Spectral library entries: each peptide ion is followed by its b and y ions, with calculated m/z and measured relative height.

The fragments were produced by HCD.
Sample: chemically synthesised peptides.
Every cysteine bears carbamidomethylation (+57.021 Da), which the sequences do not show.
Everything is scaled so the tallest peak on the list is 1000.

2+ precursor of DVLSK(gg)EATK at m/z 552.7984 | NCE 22
147.113 [100] = y(1)
215.103 [620] = b(2)
248.160 [100] = y(2)
319.198 [40] = y(3)
328.187 [290] = b(3)
329.182 [80] = b(5) 2+
389.209 [50] = y(6) 2+
415.219 [70] = b(4)
445.751 [1000] = y(7) 2+
448.240 [80] = y(4)
495.285 [120] = y(8) 2+
657.357 [30] = b(5)
690.378 [160] = y(5)
777.410 [810] = y(6)
786.399 [30] = b(6)
857.436 [60] = b(7)
890.494 [710] = y(7)
958.484 [90] = b(8)

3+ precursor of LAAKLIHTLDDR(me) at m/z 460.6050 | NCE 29
185.128 [760] = b(2)
189.135 [730] = y(1)
304.162 [810] = y(2)
374.247 [90] = b(7) 2+
384.261 [120] = b(4)
385.693 [300] = y(6) 2+
419.188 [240] = y(3)
442.235 [80] = y(7) 2+
497.345 [110] = b(5)
498.777 [240] = y(8) 2+
532.273 [360] = y(4)
562.825 [510] = y(9) 2+
598.343 [1000] = y(10) 2+
633.320 [890] = y(5)
633.862 [1000] = y(11) 2+
770.379 [680] = y(6)
883.463 [300] = y(7)
996.547 [90] = y(8)

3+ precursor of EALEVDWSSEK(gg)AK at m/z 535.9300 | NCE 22
147.113 [60] = y(1)
201.087 [80] = b(2)
218.150 [60] = y(2)
295.169 [10] = y(4) 2+
314.171 [30] = b(3)
338.685 [110] = y(5) 2+
382.201 [140] = y(6) 2+
443.214 [50] = b(4)
460.288 [120] = y(3)
475.241 [280] = y(7) 2+
532.754 [580] = y(8) 2+
542.282 [30] = b(5)
582.288 [1000] = y(9) 2+
589.330 [120] = y(4)
646.810 [790] = y(10) 2+
657.309 [100] = b(6)
676.362 [410] = y(5)
703.352 [380] = y(11) 2+
730.339 [40] = b(12) 2+
738.870 [60] = y(12) 2+
763.394 [430] = y(6)
843.388 [40] = b(7)
930.420 [10] = b(8)
949.474 [100] = y(7)
1064.501 [80] = y(8)
1146.495 [10] = b(10)
1163.569 [30] = y(9)

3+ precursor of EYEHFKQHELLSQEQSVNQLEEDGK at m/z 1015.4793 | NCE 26
204.134 [571] = y(2)
319.161 [357] = y(3)
448.204 [428] = y(4)
577.246 [428] = y(5)
614.773 [357] = b(9) 2+
671.315 [500] = b(10) 2+
690.330 [286] = y(6)
706.283 [214] = b(5)
727.857 [1000] = b(11) 2+
771.373 [286] = b(12) 2+
818.389 [143] = y(7)
835.402 [286] = b(13) 2+
899.923 [714] = b(14) 2+
932.432 [643] = y(8)
963.953 [428] = b(15) 2+
1007.469 [428] = b(16) 2+
1031.500 [357] = y(9)
1057.003 [214] = b(17) 2+
1106.030 [214] = y(19) 2+
1114.024 [214] = b(18) 2+
1118.532 [500] = y(10)
1234.596 [214] = b(20) 2+
1246.591 [571] = y(11)
1299.117 [143] = b(21) 2+
1375.634 [286] = y(12)
1376.662 [143] = y(23) 2+
1590.724 [214] = y(14)

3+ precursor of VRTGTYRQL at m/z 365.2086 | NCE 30
132.102 [980] = y(1)
256.177 [300] = b(2)
258.150 [120] = b(5) 2+
414.246 [640] = b(4)
416.262 [800] = y(3)
417.733 [1000] = b(7) 2+
481.762 [370] = b(8) 2+
497.775 [140] = y(8) 2+
515.294 [460] = b(5)
579.325 [820] = y(4)
678.357 [100] = b(6)

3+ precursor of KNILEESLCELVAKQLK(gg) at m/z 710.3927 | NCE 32
261.156 [610] = y(1)
351.219 [20] = y(5) 2+
356.229 [140] = b(3)
364.203 [20] = b(6) 2+
374.240 [320] = y(2)
400.753 [50] = y(6) 2+
407.719 [50] = b(7) 2+
457.295 [20] = y(7) 2+
464.261 [30] = b(8) 2+
469.313 [170] = b(4)
502.298 [110] = y(3)
544.276 [100] = b(9) 2+
598.356 [190] = b(5)
601.832 [50] = y(9) 2+
608.798 [200] = b(10) 2+
630.393 [350] = y(4)
665.340 [70] = b(11) 2+
701.430 [1000] = y(5)
701.890 [20] = y(11) 2+
727.398 [190] = b(6)
800.499 [760] = y(6)
814.430 [320] = b(7)
830.932 [20] = y(13) 2+
878.469 [110] = b(15) 2+
887.474 [20] = y(14) 2+
913.583 [290] = y(7)
927.515 [470] = b(8)
935.011 [100] = b(16) 2+
944.016 [90] = y(15) 2+
1042.625 [160] = y(8)
1087.545 [160] = b(9)
1202.656 [100] = y(9)
1216.588 [460] = b(10)
1329.672 [180] = b(11)
1428.740 [50] = b(12)
1499.777 [40] = b(13)

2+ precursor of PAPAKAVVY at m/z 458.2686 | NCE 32
169.097 [1000] = b(2)
182.081 [560] = y(1)
266.150 [20] = b(3)
268.663 [20] = b(6) 2+
281.150 [180] = y(2)
318.197 [110] = b(7) 2+
337.187 [60] = b(4)
367.732 [20] = b(8) 2+
374.224 [320] = y(7) 2+
465.282 [70] = b(5)
536.319 [120] = b(6)
579.350 [90] = y(5)
635.388 [150] = b(7)
650.387 [80] = y(6)
734.456 [40] = b(8)
747.440 [350] = y(7)
818.477 [70] = y(8)